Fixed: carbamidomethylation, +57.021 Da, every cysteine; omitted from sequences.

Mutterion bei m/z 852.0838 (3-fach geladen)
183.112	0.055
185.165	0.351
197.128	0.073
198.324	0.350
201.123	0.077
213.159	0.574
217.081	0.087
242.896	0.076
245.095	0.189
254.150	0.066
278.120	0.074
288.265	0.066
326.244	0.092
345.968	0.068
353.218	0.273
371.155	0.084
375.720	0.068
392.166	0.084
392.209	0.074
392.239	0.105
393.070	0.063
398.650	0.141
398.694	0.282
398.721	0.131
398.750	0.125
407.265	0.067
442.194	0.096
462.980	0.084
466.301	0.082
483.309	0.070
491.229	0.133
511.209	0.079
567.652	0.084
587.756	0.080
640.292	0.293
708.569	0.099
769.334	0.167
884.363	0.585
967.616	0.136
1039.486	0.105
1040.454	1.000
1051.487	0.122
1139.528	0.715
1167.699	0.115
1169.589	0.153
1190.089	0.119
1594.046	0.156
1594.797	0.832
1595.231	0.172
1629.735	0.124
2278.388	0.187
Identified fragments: 183.112 is internal IS-18, 185.165 is a2, 201.123 is internal IS, 213.159 is b2, 245.095 is internal PM(+15.99), 326.244 is b3, 371.155 is internal PSAD, 392.166 is internal PM(+15.99)F, 442.194 is internal PSADA, 466.301 is b5-18, 491.229 is internal PM(+15.99)FV, 640.292 is y5, 769.334 is y6, 884.363 is y7, 1040.454 is y9, 1139.528 is y10, 1169.589 is b12, 1629.735 is y14
Proposed sequence: VIISAPSADAPM(+15.99)FVVGVN(+0.98)ENSYEK (prob. 0.50); VIISAPSADAP(+15.99)MFVVGVN(+0.98)ENSYEK (prob. 0.30); VIISAP(+15.99)SADAPMFVVGVN(+0.98)ENSYEK (prob. 0.05)
Localization is not certain.
Neutral mass: 2553.230 Da

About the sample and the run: The biological source of the sample is Schistosoma mansoni. Sample conditions: material: esophageal fragment of adult worm; time: adult, 45 days after mouse infection. Protease: trypsin. Mass spectrometer used: Q Exactive HF.